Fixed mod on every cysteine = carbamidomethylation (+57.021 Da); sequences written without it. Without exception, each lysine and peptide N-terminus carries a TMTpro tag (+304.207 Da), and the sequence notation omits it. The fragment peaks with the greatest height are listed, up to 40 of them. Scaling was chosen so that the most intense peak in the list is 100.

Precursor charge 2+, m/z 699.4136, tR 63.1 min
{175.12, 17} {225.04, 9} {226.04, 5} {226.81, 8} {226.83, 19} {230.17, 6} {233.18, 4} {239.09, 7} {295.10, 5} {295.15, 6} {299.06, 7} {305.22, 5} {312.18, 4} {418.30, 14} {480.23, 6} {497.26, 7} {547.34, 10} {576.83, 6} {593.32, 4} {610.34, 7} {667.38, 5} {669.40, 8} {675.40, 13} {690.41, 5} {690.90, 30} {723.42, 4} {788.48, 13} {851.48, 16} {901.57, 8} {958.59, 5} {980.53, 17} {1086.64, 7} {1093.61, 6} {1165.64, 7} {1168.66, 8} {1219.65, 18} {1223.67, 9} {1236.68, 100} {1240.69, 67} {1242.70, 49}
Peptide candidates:
1. LEQILGQHR: 99%
Chemical formula: C55[13C]7H105N17[15N]2O17 | Calculated mass: 1396.8111 Da | Share of listed intensity explained: 36% | Bond coverage: 8 of 8 | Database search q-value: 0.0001 | Neutral mass: 1396.813 Da
Assigned peaks: y1+ = 175.12; y2+ = 312.18; y4+ = 497.26; y5+ = 610.34; y6+ = 723.42; y7+ = 851.48; y8+ = 980.53; b1+ = 418.30; b2+ = 547.34; b3+ = 675.40; b4+ = 788.48; b5+ = 901.57; b6+ = 958.59; b7+ = 1086.64; y2-NH3+ = 295.15; y4-NH3+ = 480.23; y5-NH3+ = 593.32; parent-H2O++ = 690.41; parent-NH3++ = 690.90; whole tag = 305.22

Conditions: Digested with trypsin. Instrument for these spectra: Orbitrap Fusion Lumos.